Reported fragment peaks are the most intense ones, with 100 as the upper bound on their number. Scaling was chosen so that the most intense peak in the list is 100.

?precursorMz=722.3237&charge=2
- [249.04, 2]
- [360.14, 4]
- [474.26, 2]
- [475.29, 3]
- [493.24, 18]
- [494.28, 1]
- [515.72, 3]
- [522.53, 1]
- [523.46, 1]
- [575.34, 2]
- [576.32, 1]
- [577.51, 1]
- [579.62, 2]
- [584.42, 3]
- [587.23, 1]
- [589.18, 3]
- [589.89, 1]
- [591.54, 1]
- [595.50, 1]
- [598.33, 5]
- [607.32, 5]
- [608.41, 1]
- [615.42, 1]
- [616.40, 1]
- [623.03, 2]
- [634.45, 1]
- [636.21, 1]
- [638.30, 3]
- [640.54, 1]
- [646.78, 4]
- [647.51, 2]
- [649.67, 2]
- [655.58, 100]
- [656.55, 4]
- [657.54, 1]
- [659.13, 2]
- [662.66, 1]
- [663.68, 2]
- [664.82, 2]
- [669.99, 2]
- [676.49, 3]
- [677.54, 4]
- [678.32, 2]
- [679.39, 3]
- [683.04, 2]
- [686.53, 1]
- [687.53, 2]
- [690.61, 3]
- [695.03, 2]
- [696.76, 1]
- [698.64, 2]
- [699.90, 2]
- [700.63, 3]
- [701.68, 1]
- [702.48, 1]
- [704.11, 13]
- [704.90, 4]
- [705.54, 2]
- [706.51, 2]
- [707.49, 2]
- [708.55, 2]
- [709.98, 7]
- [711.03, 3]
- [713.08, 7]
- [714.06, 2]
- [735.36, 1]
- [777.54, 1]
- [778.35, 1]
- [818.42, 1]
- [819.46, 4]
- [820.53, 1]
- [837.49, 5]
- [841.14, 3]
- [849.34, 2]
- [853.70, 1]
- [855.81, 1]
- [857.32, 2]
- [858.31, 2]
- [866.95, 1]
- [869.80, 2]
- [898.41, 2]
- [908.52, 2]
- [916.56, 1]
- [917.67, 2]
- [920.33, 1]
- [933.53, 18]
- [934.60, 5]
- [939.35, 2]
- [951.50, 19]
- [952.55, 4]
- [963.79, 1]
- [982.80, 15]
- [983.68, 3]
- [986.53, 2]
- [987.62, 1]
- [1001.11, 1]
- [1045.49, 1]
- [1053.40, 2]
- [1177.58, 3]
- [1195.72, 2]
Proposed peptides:
1. EQTVHIENPFDD - 50%
2. EQTVHLENPFDD - 50%
Mass alone cannot separate the I and L versions.
Neutral mass: 1442.633 Da
Ion assignments, taking the likeliest candidate: 655.58 is b11^2 | 951.50 is b8 | 933.53 is b8-H2O | 493.24 is y4 | 837.49 is b7 | 607.32 is y5 | 819.46 is b7-H2O | 952.55 is b8 isotope | 589.18 is y5-H2O | 1177.58 is b10-H2O | 475.29 is y4-H2O | 849.34 is y7 | 708.55 is b6 | 986.53 is y8 | 987.62 is y8 isotope | 494.28 is y4 isotope | 608.41 is y5 isotope

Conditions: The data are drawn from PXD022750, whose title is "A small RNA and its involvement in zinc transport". organism=Haloferax volcanii. The sample: strain: H66; genotype: wild type; material: cells; extract: cytosolic fraction; medium: Hv-Ca medium with uracil; time: exponential phase (OD650 0.6-0.74). The peptides come from proteins digested with trypsin. Spectra were acquired by CID fragmentation; the instrument was LTQ Orbitrap Velos. Fragments were measured at unit resolution, so match them within 0.5 m/z.